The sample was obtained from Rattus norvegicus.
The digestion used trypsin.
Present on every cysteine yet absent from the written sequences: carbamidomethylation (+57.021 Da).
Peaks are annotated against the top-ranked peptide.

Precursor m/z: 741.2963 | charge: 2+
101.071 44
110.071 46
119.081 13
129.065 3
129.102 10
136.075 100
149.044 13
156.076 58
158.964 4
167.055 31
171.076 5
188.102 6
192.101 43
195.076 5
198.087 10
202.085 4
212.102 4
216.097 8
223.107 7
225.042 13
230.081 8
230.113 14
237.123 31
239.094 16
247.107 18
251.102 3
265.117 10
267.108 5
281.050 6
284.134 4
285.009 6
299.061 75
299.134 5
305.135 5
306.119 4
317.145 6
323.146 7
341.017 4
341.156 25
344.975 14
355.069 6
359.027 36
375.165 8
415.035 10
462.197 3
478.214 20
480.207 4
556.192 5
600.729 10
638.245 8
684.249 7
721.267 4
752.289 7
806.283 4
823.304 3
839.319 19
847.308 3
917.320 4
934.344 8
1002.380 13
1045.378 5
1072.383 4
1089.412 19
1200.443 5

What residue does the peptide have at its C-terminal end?
H, histidine.

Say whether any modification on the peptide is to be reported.
No modifications to list.

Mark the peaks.
156.076 y1; 284.134 y2; 341.156 y3; 478.214 y4; 638.245 y5; 752.289 y6; 839.319 y7; 1002.380 y8; 1089.412 y9; 265.117 b2; 480.207 b4; 267.108 y2-NH3; 323.146 y3-H2O; 1072.383 y9-NH3; 1200.443 y10-NH3; 600.729 y10-NH3^2; 247.107 b2-H2O; 375.165 b3-H2O; 462.197 b4-H2O; 237.123 a2; 188.102 int(QS-CO); 198.087 int(QS-H2O); 212.102 int(TQ-H2O); 216.097 int(QS); 223.107 int(SY-CO); 230.113 int(TQ); 251.102 int(SY); 299.134 int(TQS-H2O); 317.145 int(TQS); 101.071 Q immonium; 110.071 H immonium; 136.075 Y immonium

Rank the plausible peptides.
YTQSYSNCHGQH
Assignment confidence: firm